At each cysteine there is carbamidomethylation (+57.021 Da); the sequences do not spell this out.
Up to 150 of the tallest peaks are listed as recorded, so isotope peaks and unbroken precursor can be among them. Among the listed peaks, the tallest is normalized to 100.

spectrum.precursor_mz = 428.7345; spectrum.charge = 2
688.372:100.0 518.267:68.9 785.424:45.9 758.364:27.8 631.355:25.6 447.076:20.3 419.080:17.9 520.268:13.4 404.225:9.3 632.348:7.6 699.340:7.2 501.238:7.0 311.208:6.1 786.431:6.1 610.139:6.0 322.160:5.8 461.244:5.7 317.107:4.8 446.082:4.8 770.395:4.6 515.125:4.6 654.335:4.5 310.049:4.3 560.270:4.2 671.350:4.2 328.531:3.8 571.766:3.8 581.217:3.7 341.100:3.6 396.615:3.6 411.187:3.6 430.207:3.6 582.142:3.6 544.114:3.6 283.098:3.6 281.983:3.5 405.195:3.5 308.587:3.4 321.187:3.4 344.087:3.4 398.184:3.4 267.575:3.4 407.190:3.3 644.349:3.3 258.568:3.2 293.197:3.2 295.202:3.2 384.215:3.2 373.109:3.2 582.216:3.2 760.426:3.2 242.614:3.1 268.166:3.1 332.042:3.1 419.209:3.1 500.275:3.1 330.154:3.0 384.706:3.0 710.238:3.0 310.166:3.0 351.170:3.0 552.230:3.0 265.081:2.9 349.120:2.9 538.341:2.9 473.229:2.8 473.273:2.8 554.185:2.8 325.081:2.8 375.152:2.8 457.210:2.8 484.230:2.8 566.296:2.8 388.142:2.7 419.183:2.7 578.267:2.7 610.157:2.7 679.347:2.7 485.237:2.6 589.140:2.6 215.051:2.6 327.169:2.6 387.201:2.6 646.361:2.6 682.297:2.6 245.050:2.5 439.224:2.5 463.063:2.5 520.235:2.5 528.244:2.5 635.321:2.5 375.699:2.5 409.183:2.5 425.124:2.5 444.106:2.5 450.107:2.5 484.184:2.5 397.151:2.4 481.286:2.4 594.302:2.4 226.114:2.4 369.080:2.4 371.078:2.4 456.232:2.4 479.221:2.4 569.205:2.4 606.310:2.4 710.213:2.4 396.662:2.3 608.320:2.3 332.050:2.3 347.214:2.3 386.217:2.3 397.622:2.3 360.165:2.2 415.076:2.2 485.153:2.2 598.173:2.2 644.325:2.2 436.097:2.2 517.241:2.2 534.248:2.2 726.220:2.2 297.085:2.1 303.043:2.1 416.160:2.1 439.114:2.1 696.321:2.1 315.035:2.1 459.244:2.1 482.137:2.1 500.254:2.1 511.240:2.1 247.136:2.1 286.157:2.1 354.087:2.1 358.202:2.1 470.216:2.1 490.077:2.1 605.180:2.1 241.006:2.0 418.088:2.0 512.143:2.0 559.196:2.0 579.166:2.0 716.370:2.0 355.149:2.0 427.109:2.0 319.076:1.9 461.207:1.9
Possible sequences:
- APGIGGTQR (confidence 0.99)
Theoretical neutral mass: 855.4563 Da
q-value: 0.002
Protein match: enoyl-CoA hydratase (CCNA_00006, A0A0H3C490)
Location: 142-150
Taxon: Caulobacter vibrioides
Measured neutral mass: 855.454 Da
Peptide ends: one end was not made by the enzyme
Ion assignments: 226.114 is b3+; 268.166 is int. PGI; 321.187 is b4-H2O+; 384.215 is y8-H2O++; 384.706 is y8-NH3++; 386.217 is y3-H2O+; 387.201 is y3-NH3+; 404.225 is y3+; 461.244 is y4+; 500.254 is y5-H2O+; 501.238 is y5-NH3+; 518.267 is y5+; 631.355 is y6+; 671.350 is y7-NH3+; 688.372 is y7+; 785.424 is y8+; 786.431 is y8+ 13C

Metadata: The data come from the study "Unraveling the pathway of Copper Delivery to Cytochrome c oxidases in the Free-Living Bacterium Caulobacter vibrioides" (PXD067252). Organism of origin: Caulobacter vibrioides NA1000. Experimental condition: strain: NA1000; material: whole cells. Digestion was done with trypsin. Acquisition was done on timsTOF Pro.